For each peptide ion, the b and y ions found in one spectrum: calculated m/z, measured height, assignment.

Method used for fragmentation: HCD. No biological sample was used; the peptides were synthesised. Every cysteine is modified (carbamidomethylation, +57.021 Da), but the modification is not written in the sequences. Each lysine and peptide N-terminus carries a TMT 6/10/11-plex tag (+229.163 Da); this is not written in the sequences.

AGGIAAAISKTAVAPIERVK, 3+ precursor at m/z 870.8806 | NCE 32
301.207 : 46 "b1"
316.226 : 15 "y3^2"
358.229 : 15 "b2"
376.276 : 38 "y1"
415.250 : 23 "b3"
475.344 : 8 "y2"
485.816 : 15 "y6^2"
528.334 : 46 "b4"
599.371 : 31 "b5"
631.445 : 31 "y3"
649.913 : 54 "b10^2"
670.409 : 31 "b6"
700.437 : 46 "b11^2"
735.956 : 77 "b12^2"
741.446 : 38 "b7"
785.490 : 100 "b13^2"
821.009 : 85 "b14^2"
835.540 : 15 "y11^2"
854.530 : 23 "b8"
879.056 : 46 "y12^2"
935.598 : 15 "y13^2"
970.625 : 62 "y6"
971.117 : 23 "y14^2"
990.598 : 15 "b17^2"
1006.635 : 23 "y15^2"
1041.662 : 46 "y7"
1042.154 : 31 "y16^2"
1127.207 : 15 "y18^2"
1140.730 : 23 "y8"
1155.717 : 23 "y19^2"
1211.767 : 15 "y9"
1312.815 : 15 "y10"

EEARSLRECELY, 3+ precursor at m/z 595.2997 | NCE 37
182.081 : 31 "y1"
295.165 : 7 "y2"
358.200 : 14 "b4^2"
359.213 : 19 "b1"
401.716 : 2 "b5^2"
458.258 : 5 "b6^2"
488.255 : 100 "b2"
536.309 : 4 "b7^2"
559.292 : 9 "b3"
600.830 : 15 "b8^2"
613.303 : 2 "y9^2"
648.822 : 62 "y10^2"
680.846 : 3 "b9^2"
713.343 : 10 "y11^2"
745.367 : 11 "b10^2"
801.909 : 2 "b11^2"
802.426 : 4 "b5"
869.382 : 2 "y6"
982.466 : 6 "y7"
1069.498 : 13 "y8"

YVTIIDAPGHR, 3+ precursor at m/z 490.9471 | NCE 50
175.119 : 81 "y1"
233.630 : 10 "y4^2"
312.178 : 8 "y2"
369.199 : 23 "y3"
393.234 : 100 "b1"
466.252 : 30 "y4"
492.302 : 72 "b2"
537.289 : 27 "y5"
593.350 : 69 "b3"
652.316 : 11 "y6"
706.434 : 10 "b4"